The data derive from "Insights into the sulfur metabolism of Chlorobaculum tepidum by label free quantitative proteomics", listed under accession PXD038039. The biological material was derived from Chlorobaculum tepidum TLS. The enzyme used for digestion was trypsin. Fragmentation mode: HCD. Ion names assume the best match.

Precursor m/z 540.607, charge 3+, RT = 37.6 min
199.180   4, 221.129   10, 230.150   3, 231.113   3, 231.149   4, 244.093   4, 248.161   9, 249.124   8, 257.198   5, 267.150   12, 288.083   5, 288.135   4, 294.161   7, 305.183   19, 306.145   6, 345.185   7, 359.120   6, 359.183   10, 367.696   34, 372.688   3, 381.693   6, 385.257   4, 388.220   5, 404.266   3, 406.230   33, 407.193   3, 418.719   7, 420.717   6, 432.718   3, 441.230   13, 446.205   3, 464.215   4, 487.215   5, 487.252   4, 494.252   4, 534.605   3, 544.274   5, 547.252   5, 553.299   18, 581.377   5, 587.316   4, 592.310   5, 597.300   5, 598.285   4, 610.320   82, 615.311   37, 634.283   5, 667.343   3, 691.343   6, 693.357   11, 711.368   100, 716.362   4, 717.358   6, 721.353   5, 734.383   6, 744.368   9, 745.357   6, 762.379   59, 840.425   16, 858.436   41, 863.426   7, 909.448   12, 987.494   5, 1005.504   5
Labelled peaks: 248.161 is y2, 305.183 is y3, 406.230 is y4, 553.299 is y5, 610.320 is y6, 711.368 is y7, 858.436 is y8, 1005.504 is y9, 257.198 is b2, 487.252 is b4, 544.274 is b5, 615.311 is b6, 762.379 is b7, 381.693 is b7++, 909.448 is b8, 230.150 is y2-H2O, 388.220 is y4-H2O, 592.310 is y6-H2O, 693.357 is y7-H2O, 840.425 is y8-H2O, 420.717 is y8-H2O++, 987.494 is y9-H2O, 494.252 is y9-H2O++, 597.300 is b6-H2O, 598.285 is b6-NH3, 744.368 is b7-H2O, 745.357 is b7-NH3, 372.688 is b7-H2O++, 587.316 is a6, 734.383 is a7, 534.605 is p-H2O+++, 221.129 is internal-FT-CO, 231.113 is internal-FT-H2O, 244.093 is internal-DGA, 249.124 is internal-FT, 288.083 is internal-DDG, 288.135 is internal-FTG-H2O, 306.145 is internal-FTG, 359.120 is internal-DDGA, 407.193 is internal-TGFT
Proposed peptide: KKDDGAFFTGFTGTK
ID confidence: very high, 99%
PTMs: none
Elemental formula: C74H110N18O23
Calculated mass: 1618.7991 Da
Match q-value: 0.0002
Protein: ATP-dependent RNA helicase DeaD (deaD-1, Q8KET5)
Location: 637-651
Taxon: Chlorobaculum tepidum
Neutral mass: 1618.799 Da